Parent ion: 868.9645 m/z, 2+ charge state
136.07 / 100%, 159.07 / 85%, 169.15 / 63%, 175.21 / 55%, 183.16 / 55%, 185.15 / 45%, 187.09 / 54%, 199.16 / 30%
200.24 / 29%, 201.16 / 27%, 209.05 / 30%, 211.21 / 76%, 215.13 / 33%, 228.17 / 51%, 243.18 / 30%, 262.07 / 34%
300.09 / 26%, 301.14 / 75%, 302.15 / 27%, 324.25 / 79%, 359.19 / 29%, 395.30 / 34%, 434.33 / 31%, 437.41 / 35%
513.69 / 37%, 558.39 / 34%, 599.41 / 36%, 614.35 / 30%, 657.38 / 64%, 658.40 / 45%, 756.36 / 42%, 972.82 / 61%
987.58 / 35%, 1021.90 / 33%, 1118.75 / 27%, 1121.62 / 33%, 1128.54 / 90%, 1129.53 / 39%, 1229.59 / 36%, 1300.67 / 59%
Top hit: LPIIATPYGTFETASR
Match probability: 99%
Modified residues: none; Molecular formula: C80H125N19O24; Calculated mass: 1735.9145 Da; Mass error: -0.0 ppm; Intensity explained: 38%; Bond coverage: 8 of 15; Species: Mycolicibacterium smegmatis; Residues the ladder does not order: L1-P2, P7-E12, T13-A14
Annotated peaks: immonium Y = 136.07; y10+ = 1128.54; b3+ = 324.25; b2+ = 211.21; y12+ = 1300.67; a2+ = 183.16; y1+ = 175.21; y10+ M+1 = 1129.53; y11+ = 1229.59; b4+ = 437.41; y2+ = 262.07; y4+ = 434.33

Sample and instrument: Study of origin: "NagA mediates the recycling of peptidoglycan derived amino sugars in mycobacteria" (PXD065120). Sample origin: Mycolicibacterium smegmatis. Experimental condition: material: whole cells; medium: Middlebrook 7H9; time: mid-exponential phase (OD600 0.8); genotype: wild type. Enzyme used for proteolysis: trypsin. The experiment used Orbitrap Fusion as its mass spectrometer. Expect fragment mass errors of up to 0.5 m/z.